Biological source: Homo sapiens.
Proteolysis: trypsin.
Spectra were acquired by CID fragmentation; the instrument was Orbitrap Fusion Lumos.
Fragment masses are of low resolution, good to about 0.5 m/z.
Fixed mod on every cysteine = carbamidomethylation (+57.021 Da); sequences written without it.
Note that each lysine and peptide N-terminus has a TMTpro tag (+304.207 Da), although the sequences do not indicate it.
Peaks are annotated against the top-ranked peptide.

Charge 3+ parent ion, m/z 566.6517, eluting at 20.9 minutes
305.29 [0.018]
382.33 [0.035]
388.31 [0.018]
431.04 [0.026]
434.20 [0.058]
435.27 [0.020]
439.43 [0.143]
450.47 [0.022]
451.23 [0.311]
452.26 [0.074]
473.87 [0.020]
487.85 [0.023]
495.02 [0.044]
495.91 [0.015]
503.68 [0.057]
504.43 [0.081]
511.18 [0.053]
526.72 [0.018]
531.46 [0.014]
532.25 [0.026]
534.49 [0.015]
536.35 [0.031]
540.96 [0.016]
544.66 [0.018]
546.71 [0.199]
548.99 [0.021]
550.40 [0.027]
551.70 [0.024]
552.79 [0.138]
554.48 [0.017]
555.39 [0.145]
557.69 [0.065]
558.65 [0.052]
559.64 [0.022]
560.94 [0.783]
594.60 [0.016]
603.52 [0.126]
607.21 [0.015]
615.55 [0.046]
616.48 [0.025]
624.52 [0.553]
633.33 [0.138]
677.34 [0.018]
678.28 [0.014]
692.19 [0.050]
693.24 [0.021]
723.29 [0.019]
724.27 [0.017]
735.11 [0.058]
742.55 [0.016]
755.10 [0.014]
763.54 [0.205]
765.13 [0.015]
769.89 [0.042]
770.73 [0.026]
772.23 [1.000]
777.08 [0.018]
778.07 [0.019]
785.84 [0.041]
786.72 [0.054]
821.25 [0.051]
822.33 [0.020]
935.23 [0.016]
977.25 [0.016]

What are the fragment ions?
451.23 is y(1); 763.54 is y(3); 382.33 is y(3)(2+); 439.43 is y(4)(2+); 503.68 is y(5)(2+); 633.33 is y(7)(2+); 692.19 is b(3); 821.25 is b(4); 546.71 is b(6)(2+); 624.52 is b(7)(2+); 560.94 is precursor-18(3+); 452.26 is y(1) 13C; 693.24 is b(3) 13C; 822.33 is b(4) 13C

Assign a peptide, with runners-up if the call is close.
EEEENRRK, probability 95%

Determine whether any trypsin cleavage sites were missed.
Yes; the enzyme missed 2, after R6 and R7.

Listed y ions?
y1, y3, y4, y5 and y7.

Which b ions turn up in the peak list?
b3, b4, b6 and b7.